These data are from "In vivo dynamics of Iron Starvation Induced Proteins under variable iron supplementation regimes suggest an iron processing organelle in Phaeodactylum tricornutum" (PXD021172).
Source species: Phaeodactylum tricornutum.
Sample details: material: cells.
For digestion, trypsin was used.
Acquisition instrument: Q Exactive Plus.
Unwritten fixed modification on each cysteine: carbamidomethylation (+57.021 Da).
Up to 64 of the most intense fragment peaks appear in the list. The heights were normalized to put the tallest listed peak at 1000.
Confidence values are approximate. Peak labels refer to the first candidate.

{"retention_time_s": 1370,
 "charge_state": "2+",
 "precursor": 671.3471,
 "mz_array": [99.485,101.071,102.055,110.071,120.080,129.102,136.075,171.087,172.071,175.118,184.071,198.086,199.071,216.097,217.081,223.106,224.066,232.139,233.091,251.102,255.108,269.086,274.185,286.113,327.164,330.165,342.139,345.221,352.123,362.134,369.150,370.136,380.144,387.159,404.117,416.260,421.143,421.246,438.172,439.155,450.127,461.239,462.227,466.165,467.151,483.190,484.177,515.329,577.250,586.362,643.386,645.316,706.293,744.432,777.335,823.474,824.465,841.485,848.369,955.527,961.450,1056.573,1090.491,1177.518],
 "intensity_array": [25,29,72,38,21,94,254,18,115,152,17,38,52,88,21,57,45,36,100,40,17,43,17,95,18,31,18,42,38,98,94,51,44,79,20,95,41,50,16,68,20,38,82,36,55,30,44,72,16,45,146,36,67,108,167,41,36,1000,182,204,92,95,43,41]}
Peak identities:
mz,ion
841.485,y9
955.527,y10
175.118,y1
643.386,y7
172.071,b2
744.432,y8
286.113,b3
416.260,y4
1056.573,y11
369.150,b4-H2O
216.097,int(NT)
387.159,b4
515.329,y5
370.136,b4-NH3
421.246,y9 2+
586.362,y6
484.177,b5-NH3
269.086,b3-NH3
345.221,y3
823.474,y9-H2O
198.086,int(NT-H2O)
824.465,y9-NH3
483.190,b5-H2O
327.164,int(PTGA)
274.185,y2
Suggested sequence: NGNTNPTGAVAAVR
Assignment confidence: firm, 99%
Lower-ranked matches: none
Formula: C54H92N20O20 | Precursor mass error: -0.0 ppm | From protein: Uncharacterized protein (PTTT1_LOCUS33280, A0A8J9T042) | Taxon: Phaeodactylum tricornutum | Neutral mass: 1340.680 Da | Residues the ladder does not order: N1-G2